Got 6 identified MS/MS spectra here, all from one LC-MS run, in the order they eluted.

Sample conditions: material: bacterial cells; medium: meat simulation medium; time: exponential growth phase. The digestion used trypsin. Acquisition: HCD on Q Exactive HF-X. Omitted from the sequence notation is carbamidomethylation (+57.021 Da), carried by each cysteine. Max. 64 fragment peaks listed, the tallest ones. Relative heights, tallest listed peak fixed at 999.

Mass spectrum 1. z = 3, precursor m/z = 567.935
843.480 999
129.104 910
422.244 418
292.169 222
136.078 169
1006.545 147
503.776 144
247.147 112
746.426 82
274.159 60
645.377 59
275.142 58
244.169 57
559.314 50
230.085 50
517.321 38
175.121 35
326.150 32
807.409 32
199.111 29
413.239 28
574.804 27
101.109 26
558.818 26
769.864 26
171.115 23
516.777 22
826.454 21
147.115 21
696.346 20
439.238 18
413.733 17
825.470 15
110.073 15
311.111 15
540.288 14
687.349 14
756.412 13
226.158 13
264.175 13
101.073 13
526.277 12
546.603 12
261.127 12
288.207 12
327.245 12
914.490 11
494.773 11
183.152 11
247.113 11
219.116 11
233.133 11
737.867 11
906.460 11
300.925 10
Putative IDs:
1. YM(+15.99)ENPHYEHIQPK - good
Mods: oxidation on M2 | Explained intensity: 32% | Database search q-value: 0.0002
Peak identities: 101.073 [Q immonium], 101.109 [K immonium], 110.073 [H immonium], 129.104 [y1-18], 136.078 [Y immonium], 147.115 [y1], 226.158 [y2-18], 244.169 [y2], 247.113 [b2-64], 311.111 [b2], 526.277 [y8^2], 546.603 [precursor-64^3], 574.804 [y9^2], 687.349 [y11-18^2], 696.346 [y11^2], 737.867 [y12-64^2], 769.864 [y12^2], 914.490 [y7]
Likely interfering peptide: KYPTQTQLR (2+, m/z 567.82): 175.121 [y1], 288.207 [y2], 292.169 [b2], 645.377 [y5], 746.426 [y6], 843.480 [y7], 1006.545 [y8]

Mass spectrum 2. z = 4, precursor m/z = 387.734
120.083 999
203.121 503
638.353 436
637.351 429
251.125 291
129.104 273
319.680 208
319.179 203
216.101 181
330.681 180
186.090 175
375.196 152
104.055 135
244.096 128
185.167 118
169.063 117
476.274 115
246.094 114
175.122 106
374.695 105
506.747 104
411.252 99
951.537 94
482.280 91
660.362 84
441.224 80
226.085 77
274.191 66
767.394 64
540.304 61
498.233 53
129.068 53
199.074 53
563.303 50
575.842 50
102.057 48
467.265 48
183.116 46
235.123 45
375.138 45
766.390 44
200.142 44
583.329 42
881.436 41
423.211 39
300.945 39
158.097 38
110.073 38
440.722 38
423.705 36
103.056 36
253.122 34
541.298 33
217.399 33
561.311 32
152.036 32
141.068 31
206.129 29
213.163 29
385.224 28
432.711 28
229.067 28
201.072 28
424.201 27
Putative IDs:
1. GQVLAKPGTITPHTK - good
Mods: none | Explained intensity: 16% | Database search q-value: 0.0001 | Source protein: Elongation factor Tu (tuf, D1MX06) | Residues: 179-193 | Taxon: Carnobacterium maltaromaticum
Peak identities: 110.073 [H immonium], 129.104 [y1-18], 158.097 [a2], 169.063 [b2-17], 186.090 [b2], 385.224 [y3], 467.265 [y9-18^2], 476.274 [y9^2], 482.280 [y4], 575.842 [y11^2], 583.329 [y5], 951.537 [y9]

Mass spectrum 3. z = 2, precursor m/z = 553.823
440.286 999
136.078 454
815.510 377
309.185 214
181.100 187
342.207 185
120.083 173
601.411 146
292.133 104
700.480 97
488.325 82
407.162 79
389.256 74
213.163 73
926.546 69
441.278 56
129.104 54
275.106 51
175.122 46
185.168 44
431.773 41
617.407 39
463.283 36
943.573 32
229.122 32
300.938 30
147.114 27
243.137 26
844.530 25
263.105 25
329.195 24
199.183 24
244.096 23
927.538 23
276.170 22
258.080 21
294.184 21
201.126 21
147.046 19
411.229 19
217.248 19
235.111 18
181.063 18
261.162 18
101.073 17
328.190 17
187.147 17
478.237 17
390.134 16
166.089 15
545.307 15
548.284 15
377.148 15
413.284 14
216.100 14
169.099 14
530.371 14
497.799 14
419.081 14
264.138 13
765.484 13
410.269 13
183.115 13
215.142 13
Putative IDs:
1. YQDVLVLTR - firm
Mods: none | Explained intensity: 39% | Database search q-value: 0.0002 | Source protein: Helicase-exonuclease AddAB subunit AddB (addB, A0AAW9K0A0) | Residues: 356-364 | Taxon: Carnobacterium maltaromaticum
Peak identities: 101.073 [Q immonium], 136.078 [Y immonium], 175.122 [y1], 264.138 [a2], 275.106 [b2-17], 276.170 [y2], 292.133 [b2], 328.190 [int DVL], 389.256 [y3], 390.134 [b3-17], 407.162 [b3], 463.283 [y8-18^2], 488.325 [y4], 545.307 [precursor-17^2], 601.411 [y5], 700.480 [y6], 815.510 [y7], 926.546 [y8-17], 943.573 [y8]

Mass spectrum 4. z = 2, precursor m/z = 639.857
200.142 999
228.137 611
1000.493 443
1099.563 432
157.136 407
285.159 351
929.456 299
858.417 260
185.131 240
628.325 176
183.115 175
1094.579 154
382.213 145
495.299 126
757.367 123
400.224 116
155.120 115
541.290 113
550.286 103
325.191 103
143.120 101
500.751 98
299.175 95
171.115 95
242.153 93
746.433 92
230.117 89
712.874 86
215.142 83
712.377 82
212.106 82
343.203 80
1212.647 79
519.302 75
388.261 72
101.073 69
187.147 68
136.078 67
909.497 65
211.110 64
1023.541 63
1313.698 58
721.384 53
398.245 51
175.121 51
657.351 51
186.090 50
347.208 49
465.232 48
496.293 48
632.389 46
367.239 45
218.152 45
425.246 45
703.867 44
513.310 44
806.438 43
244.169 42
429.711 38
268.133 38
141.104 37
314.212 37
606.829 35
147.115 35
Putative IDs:
1. AIANYNIMGLAK - firm
Mods: none | Explained intensity: 29% | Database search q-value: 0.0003 | Source protein: Enoyl-[acyl-carrier-protein] reductase [NADH] (fabI, A0AAW9JY40) | Residues: 150-161 | Taxon: Carnobacterium maltaromaticum
Peak identities: 136.078 [Y immonium], 147.115 [y1], 157.136 [a2], 185.131 [b2], 200.142 [y2-18], 218.152 [y2], 314.212 [y3-17], 388.261 [y4], 519.302 [y5], 632.389 [y6], 746.433 [y7], 909.497 [y8], 1023.541 [y9], 1094.579 [y10]

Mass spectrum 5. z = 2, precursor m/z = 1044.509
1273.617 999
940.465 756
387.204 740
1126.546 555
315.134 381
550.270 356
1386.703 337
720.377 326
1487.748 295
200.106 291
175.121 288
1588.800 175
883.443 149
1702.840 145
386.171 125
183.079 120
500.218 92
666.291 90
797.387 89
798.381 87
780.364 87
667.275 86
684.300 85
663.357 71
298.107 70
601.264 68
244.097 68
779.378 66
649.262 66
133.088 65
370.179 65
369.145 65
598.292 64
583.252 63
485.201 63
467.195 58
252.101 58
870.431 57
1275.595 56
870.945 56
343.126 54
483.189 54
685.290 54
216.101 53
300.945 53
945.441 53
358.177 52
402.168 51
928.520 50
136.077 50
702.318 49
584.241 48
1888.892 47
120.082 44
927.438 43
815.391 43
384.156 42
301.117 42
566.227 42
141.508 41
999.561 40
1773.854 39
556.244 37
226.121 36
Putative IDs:
1. AQDANTTIFWGYGLYPDR - firm
Mods: none | Explained intensity: 84% | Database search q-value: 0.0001 | Source protein: Oleate hydratase (RAK27_11635, A0AAW9K542) | Residues: 417-434 | Taxon: Carnobacterium maltaromaticum
Peak identities: 120.082 [F immonium], 136.077 [Y immonium], 175.121 [y1], 183.079 [b2-17], 200.106 [b2], 216.101 [int NT], 244.097 [int QD], 298.107 [b3-17], 301.117 [int DAN], 315.134 [b3], 358.177 [a4], 369.145 [b4-17], 370.179 [y3-17], 386.171 [b4], 387.204 [y3], 402.168 [int DANT], 483.189 [b5-17], 500.218 [b5], 550.270 [y4], 583.252 [b6-18], 584.241 [b6-17], 601.264 [b6], 663.357 [y5], 684.300 [b7-18], 685.290 [b7-17], 702.318 [b7], 720.377 [y6], 797.387 [b8-18], 798.381 [b8-17], 883.443 [y7], 940.465 [y8], 945.441 [b9-17], 1126.546 [y9], 1273.617 [y10], 1386.703 [y11], 1487.748 [y12], 1588.800 [y13], 1702.840 [y14]

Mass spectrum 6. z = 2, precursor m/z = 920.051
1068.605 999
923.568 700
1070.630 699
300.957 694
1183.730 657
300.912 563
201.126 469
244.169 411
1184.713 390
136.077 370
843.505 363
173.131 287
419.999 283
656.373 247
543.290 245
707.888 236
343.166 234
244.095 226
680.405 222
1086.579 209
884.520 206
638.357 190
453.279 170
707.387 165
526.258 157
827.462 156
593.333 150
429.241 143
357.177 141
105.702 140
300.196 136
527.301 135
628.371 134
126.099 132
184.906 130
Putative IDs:
1. TVVENILFPLEIAGVPK - good
Mods: none | Explained intensity: 47% | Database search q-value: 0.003 | Source protein: Methionine ABC transporter ATP-binding protein (RAK27_00455, A0AAW9K012) | Residues: 98-114 | Taxon: Carnobacterium maltaromaticum
Peak identities: 173.131 [a2], 201.126 [b2], 244.095 [int EN], 244.169 [y2], 300.196 [b3], 343.166 [int VEN], 429.241 [b4], 453.279 [y9-18^2], 526.258 [b5-17], 527.301 [y10-17^2], 543.290 [b5], 638.357 [b6-18], 656.373 [b6], 923.568 [y9], 1070.630 [y10], 1183.730 [y11]